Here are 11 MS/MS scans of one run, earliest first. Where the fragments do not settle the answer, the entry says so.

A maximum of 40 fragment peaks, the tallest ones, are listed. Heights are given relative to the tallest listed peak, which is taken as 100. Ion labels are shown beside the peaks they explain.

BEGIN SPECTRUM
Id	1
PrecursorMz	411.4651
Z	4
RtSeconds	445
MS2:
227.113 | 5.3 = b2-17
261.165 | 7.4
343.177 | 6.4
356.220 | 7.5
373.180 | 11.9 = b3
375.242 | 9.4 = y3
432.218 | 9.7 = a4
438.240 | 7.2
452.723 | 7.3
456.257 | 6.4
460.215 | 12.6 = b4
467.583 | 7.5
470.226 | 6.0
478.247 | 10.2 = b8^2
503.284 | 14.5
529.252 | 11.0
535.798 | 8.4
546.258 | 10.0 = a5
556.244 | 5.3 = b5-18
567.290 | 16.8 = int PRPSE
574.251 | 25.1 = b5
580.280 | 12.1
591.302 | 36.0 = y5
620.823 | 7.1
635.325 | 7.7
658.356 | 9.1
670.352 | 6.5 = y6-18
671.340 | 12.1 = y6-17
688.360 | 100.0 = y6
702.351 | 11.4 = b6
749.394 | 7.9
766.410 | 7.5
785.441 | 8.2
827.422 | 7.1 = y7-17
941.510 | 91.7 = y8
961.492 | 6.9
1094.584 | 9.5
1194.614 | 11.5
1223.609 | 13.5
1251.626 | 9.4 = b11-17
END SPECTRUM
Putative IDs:
  SRESNKPRPSELSR [90%]
Cleavages seen: 7 of 13

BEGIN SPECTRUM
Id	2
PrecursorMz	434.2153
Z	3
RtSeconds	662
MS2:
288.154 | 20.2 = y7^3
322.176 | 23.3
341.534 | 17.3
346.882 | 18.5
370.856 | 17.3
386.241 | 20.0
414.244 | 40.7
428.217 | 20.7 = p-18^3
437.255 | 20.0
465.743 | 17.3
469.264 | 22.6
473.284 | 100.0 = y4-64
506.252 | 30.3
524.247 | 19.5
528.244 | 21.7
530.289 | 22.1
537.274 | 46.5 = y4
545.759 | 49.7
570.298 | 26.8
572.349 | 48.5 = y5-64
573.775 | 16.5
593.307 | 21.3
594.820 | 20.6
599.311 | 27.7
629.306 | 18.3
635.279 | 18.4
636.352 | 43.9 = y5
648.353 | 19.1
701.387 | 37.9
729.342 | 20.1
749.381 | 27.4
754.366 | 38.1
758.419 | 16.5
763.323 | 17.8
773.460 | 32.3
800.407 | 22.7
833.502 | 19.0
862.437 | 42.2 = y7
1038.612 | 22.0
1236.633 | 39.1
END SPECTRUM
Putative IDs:
  M[+15.9949]YKPEVSM[+15.9949]KR [90%]
Cleavages seen: 3 of 9

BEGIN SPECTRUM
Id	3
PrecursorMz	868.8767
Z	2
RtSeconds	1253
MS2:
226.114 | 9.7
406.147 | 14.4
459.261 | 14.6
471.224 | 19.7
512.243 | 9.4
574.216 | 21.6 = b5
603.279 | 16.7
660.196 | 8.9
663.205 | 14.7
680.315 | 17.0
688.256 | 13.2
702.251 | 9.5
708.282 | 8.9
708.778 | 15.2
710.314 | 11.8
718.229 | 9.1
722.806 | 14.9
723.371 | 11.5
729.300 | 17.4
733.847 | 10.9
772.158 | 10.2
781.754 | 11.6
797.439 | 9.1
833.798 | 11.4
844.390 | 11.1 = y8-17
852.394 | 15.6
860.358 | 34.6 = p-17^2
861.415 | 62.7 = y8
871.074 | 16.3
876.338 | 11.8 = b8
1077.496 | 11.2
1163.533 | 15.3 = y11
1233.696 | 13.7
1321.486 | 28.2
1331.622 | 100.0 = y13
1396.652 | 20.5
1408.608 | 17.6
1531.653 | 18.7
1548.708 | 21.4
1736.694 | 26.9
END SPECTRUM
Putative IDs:
  [+42.0106]-M[+15.9949]ESPASSQPASM[+15.9949]PQSK [90%]
Cleavages seen: 3 of 15

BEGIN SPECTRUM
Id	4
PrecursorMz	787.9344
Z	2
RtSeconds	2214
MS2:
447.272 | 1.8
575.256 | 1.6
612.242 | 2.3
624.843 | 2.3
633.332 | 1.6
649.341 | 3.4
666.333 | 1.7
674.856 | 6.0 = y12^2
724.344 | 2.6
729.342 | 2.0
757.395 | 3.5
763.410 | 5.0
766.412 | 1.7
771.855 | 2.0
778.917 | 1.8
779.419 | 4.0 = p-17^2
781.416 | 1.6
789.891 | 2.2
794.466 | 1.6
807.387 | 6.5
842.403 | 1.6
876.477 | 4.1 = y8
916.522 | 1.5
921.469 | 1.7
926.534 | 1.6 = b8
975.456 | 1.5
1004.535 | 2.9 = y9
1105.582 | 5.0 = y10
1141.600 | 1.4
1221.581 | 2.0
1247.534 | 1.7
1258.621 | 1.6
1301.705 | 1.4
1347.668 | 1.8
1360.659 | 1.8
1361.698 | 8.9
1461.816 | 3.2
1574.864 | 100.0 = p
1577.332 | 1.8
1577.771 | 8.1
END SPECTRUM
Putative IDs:
  IIDKTQLNSSSLQK [90%]
Cleavages seen: 5 of 13

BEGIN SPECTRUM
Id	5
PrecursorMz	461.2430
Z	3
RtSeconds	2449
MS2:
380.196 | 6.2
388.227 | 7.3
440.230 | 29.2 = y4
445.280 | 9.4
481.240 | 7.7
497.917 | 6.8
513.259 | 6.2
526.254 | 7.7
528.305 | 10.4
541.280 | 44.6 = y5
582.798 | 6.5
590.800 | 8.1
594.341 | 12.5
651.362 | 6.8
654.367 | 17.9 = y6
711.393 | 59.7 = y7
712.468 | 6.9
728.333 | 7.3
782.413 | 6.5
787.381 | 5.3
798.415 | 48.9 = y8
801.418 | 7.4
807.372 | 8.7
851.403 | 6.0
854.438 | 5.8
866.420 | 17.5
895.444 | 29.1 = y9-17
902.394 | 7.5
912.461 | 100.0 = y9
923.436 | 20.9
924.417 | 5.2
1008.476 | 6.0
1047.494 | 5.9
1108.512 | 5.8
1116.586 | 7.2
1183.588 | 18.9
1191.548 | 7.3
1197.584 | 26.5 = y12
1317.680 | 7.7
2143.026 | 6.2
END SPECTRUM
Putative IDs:
  ALDGINSGITHAGR [99%]
Cleavages seen: 7 of 13

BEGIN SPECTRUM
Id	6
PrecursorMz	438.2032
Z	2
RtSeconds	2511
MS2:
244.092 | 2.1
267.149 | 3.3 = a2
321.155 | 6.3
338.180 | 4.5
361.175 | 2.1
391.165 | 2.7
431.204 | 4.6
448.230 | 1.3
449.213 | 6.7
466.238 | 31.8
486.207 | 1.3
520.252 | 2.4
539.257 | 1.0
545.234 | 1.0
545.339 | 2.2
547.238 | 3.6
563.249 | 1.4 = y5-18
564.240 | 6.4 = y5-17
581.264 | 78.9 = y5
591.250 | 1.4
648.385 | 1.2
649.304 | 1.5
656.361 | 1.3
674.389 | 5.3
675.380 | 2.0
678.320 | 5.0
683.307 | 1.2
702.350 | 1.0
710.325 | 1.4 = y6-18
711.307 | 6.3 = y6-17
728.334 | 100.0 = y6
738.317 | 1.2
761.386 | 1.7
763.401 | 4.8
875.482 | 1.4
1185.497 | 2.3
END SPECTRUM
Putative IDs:
  FFSM[+15.9949]AEK [75%]
  anything else [25%]

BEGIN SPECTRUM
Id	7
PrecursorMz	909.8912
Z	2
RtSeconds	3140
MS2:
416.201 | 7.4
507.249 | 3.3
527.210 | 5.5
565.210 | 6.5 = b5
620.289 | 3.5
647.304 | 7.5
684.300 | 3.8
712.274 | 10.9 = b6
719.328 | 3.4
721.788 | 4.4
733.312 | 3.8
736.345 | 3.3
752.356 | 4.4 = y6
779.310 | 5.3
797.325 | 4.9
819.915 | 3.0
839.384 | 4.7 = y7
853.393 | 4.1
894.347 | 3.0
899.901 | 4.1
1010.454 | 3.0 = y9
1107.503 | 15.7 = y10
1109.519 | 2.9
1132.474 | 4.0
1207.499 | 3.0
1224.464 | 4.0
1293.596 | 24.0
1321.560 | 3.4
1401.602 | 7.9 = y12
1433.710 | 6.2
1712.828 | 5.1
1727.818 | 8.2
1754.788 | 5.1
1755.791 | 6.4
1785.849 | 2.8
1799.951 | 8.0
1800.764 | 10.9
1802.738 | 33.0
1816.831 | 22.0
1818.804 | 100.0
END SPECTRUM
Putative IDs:
  M[+15.9949]NGVM[+15.9949]FPGNSPSYTER [90%]
Cleavages seen: 6 of 15

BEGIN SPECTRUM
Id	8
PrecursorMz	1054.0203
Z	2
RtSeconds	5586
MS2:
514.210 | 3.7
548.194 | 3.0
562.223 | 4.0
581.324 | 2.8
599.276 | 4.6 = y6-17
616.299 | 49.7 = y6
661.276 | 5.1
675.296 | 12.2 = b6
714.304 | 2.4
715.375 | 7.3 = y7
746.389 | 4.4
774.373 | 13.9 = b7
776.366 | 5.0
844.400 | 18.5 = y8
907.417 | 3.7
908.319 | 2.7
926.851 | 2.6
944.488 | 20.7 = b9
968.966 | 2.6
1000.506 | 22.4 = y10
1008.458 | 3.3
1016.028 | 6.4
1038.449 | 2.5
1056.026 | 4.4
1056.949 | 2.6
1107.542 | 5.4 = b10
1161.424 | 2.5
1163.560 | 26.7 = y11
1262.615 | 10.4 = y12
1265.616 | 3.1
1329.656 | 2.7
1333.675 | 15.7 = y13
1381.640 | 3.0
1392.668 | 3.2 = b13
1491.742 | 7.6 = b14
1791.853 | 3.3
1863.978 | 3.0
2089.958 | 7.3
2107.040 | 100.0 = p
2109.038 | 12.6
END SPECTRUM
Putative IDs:
  LLDM[+15.9949]ADVAVYGVEVPGTEGR [90%]
Cleavages seen: 8 of 19

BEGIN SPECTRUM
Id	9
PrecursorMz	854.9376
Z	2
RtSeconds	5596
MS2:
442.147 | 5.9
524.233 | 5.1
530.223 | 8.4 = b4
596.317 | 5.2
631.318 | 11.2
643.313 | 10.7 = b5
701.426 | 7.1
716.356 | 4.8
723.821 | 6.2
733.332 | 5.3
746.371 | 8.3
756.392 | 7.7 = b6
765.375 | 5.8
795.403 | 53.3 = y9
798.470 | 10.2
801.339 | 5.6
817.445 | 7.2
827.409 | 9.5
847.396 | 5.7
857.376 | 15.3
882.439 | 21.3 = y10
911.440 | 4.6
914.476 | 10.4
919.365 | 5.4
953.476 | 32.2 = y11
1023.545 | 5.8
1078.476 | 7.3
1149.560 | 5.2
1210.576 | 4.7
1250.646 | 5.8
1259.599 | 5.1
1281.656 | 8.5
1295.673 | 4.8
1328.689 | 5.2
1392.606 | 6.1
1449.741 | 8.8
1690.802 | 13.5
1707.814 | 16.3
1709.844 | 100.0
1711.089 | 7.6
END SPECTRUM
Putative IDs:
  WLDDLLASPPPSGGGAR [90%]
Cleavages seen: 5 of 16

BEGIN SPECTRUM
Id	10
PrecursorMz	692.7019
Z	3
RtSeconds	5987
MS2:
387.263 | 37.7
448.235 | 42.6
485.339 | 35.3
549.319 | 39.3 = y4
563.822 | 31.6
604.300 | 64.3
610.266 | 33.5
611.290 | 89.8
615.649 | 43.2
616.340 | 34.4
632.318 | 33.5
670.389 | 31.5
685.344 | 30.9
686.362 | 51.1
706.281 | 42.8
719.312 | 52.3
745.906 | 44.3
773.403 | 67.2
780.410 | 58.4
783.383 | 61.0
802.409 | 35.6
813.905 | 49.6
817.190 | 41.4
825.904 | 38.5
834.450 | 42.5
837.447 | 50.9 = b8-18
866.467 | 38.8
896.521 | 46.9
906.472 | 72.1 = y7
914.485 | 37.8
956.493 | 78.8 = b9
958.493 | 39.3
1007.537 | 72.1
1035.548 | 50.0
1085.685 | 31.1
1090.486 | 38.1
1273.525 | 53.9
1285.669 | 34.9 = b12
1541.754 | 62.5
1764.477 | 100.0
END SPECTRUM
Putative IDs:
  VELQAKADTLTDEINFLR [60%]
  anything else [40%]

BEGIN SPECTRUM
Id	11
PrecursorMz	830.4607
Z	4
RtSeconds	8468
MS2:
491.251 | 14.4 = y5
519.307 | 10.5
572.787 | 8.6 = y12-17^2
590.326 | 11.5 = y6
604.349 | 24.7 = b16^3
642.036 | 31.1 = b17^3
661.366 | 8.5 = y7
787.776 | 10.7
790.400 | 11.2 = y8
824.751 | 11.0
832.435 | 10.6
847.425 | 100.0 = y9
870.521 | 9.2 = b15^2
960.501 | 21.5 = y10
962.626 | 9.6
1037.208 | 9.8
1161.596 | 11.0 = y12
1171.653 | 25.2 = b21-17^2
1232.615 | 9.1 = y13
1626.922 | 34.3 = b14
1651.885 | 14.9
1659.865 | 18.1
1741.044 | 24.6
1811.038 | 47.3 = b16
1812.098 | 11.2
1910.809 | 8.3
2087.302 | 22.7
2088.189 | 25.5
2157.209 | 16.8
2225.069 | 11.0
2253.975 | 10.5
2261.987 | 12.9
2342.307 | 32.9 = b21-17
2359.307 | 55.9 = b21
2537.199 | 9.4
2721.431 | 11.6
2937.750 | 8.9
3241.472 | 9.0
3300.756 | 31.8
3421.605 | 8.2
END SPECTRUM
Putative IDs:
  LRGLRPLTEYQVTVIALYANSIGEAVSGTAR [90%]
Cleavages seen: 12 of 30

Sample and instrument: The material is from Homo sapiens. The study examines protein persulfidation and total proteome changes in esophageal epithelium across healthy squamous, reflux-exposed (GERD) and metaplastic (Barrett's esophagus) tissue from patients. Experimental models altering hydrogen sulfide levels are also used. Experimental condition: material: esophageal biopsy. Digestion was done with trypsin. Run on timsTOF Pro 2.